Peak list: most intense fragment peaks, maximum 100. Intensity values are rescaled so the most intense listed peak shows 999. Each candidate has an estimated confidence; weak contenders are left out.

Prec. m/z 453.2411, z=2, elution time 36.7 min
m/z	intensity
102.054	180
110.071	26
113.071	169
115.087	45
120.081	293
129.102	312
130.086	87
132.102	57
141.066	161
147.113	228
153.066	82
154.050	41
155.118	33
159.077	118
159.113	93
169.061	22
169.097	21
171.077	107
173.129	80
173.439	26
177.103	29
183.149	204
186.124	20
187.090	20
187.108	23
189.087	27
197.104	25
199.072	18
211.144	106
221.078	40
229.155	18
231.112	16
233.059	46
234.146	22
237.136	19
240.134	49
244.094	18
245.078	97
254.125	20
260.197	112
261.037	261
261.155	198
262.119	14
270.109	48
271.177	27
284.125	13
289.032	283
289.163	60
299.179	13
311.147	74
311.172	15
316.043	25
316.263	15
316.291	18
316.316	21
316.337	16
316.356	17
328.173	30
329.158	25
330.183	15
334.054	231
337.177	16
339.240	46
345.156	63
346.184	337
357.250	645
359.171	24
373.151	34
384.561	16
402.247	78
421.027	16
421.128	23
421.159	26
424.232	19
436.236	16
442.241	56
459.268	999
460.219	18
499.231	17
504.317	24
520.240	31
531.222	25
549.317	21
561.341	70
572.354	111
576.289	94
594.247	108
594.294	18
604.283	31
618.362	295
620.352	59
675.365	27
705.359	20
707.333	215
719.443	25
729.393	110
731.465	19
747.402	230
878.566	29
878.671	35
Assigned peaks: 147.113 y1 | 260.197 y2 | 357.250 y3 | 504.317 y4 | 561.341 y5 | 618.362 y6 | 747.402 y7 | 159.077 b2 | 129.102 y1-H2O | 130.086 y1-NH3 | 339.240 y3-H2O | 729.393 y7-H2O | 141.066 b2-H2O | 270.109 b3-H2O | 531.222 b6-H2O | 244.094 int EGG | 262.119 int GGF | 359.171 int GGFP | 102.054 E immonium | 120.081 F immonium
Proposed peptides:
  GTEGGFPLK | 0.99
Monoisotopic mass: 904.4654 Da; Error: +2.4 ppm; Explained intensity: 35%; Bond coverage: 7 of 8; Protein: Cytoplasmic dynein 2 intermediate chain 2 (DYNC2I2, Q96EX3); Taxon: Homo sapiens; Neutral mass: 904.468 Da; Order not shown by the fragments: G1-T2

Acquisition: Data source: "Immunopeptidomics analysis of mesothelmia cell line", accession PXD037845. Species: Homo sapiens. The samples were not digested with a protease. MS instrument: Orbitrap Fusion.